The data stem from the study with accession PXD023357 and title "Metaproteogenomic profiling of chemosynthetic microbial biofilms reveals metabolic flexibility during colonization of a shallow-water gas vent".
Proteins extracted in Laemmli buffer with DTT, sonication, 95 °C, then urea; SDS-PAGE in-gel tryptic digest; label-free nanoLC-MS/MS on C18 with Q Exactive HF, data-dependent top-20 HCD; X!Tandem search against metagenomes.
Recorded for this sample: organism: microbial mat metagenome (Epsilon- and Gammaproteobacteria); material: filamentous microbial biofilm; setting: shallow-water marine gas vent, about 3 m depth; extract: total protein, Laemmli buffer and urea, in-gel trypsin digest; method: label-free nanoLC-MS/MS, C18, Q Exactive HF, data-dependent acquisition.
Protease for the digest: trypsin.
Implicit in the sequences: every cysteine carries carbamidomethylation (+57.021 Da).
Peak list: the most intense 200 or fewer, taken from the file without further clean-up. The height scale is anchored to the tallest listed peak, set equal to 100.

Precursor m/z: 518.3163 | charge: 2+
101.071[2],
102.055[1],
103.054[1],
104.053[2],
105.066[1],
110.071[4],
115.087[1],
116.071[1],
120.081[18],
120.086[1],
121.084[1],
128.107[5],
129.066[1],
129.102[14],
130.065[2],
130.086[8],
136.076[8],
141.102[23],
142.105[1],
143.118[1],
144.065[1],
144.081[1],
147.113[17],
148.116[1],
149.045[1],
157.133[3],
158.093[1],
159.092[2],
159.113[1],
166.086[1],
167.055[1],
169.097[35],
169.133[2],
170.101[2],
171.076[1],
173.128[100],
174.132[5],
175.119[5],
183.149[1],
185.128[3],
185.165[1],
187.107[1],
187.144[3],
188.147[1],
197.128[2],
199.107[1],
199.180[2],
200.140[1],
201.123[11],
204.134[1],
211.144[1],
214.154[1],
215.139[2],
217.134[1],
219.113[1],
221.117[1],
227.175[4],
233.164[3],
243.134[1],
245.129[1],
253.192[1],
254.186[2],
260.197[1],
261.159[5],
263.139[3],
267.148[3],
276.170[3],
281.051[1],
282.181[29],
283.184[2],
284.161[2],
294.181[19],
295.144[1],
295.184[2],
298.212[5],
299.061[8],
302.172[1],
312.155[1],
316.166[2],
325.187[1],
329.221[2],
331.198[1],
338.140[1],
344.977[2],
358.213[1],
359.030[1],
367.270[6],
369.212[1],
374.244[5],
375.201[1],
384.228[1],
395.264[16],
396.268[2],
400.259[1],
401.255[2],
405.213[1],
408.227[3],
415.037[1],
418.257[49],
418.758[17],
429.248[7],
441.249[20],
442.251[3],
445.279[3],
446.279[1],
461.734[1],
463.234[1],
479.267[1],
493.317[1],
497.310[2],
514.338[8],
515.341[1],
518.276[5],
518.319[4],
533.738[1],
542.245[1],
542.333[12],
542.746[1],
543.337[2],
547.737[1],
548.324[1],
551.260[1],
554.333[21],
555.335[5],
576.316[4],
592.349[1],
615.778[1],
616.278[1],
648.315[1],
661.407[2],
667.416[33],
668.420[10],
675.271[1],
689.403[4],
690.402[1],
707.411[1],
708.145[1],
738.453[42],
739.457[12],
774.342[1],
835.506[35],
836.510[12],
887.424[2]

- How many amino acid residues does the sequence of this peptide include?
  9 amino acid residues.

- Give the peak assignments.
  173.128 = a2, 418.257 = y7²⁺, 738.453 = y6, 169.097 = internal PA, 835.506 = y7, 667.416 = y5, 282.181 = internal IPA, 141.102 = internal PA-CO, 554.333 = y4, 441.249 = y3, 294.181 = y2, 120.081 = imm. F, 147.113 = y1, 418.758 = y7²⁺ isotope, 395.264 = internal IPAI, 129.102 = y1-H2O, 542.333 = internal PAILF, 836.510 = y7 isotope, 739.457 = y6 isotope, 201.123 = b2, 668.420 = y5 isotope, 130.086 = y1-NH3, 261.159 = internal LF, 298.212 = internal AIL, 174.132 = a2 isotope, 555.335 = y4 isotope, 374.244 = internal ILF, 518.319 = parent²⁺, 227.175 = internal IL, 689.403 = internal PAILFF, 408.227 = internal LFF, 442.251 = y3 isotope, 185.128 = internal AI, 267.148 = internal FF-CO, 445.279 = internal AILF, 233.164 = internal LF-CO, 157.133 = internal AI-CO, 276.170 = y2-H2O, 543.337 = internal PAILF isotope, 396.268 = internal IPAI isotope, 283.184 = internal IPA isotope, 295.184 = y2 isotope, 199.180 = internal IL-CO, 170.101 = internal PA isotope, 295.144 = internal FF, 211.144 = internal IP, 690.402 = internal PAILFF isotope, 183.149 = internal IP-CO, 121.084 = imm. F isotope, 369.212 = b4, 142.105 = internal PA-CO isotope, 148.116 = y1 isotope, 446.279 = internal AILF isotope

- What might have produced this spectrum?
  SIPAILFFK (0.99)

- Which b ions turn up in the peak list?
  b2 and b4.

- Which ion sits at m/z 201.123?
  m/z 201.123 represents b2, namely the first 2 residues (SI), charge 1+.